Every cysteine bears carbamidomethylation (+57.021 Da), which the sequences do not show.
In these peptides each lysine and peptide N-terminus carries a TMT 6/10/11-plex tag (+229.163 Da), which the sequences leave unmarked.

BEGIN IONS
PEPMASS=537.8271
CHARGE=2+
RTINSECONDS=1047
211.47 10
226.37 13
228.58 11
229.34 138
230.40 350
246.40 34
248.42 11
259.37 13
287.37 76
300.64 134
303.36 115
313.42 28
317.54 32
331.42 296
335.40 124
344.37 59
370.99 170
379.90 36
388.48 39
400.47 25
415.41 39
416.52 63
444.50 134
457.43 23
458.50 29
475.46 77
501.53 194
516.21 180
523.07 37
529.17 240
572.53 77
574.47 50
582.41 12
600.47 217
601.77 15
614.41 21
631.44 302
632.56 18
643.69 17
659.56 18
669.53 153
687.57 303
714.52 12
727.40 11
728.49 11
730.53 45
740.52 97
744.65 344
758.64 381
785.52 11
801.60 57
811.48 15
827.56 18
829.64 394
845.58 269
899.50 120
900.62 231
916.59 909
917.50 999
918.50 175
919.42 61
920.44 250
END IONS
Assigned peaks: y2 at 246.40; y3 at 317.54; y4 at 388.48; y5 at 475.46; y6 at 574.47; y7 at 631.44; y8 at 744.65; b1 at 331.42; b2 at 444.50; b3 at 501.53; b4 at 600.47; b5 at 687.57; b6 at 758.64; b7 at 829.64; b8 at 900.62; y5-H2O at 457.43; y5-NH3 at 458.50; y7-NH3 at 614.41; b5-H2O at 669.53; b6-H2O at 740.52; a1 at 303.36; a2 at 416.52; a4 at 572.53; a6 at 730.53; a7 at 801.60; y2-NH3 or y5-H2O 2+ at 229.34; parent-H2O 2+ at 529.17; y7 iso1 at 632.56
Best match: TIGVSAAAR (secure, 99%)
Modified residues: only the fixed ones; Theoretical neutral mass: 1073.6396 Da; Precursor mass error: +0.0 ppm; Bonds covered: 8 of 8; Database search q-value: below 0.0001; Precursor neutral mass: 1073.640 Da; Stretches of unproven order: none

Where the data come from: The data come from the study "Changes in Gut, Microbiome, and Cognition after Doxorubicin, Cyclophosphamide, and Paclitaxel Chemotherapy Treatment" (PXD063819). The material is from Mus musculus. The protein sample was treated with trypsin for digestion. The spectra were recorded on Orbitrap Eclipse. The fragment scans are low resolution (about ±0.5 m/z).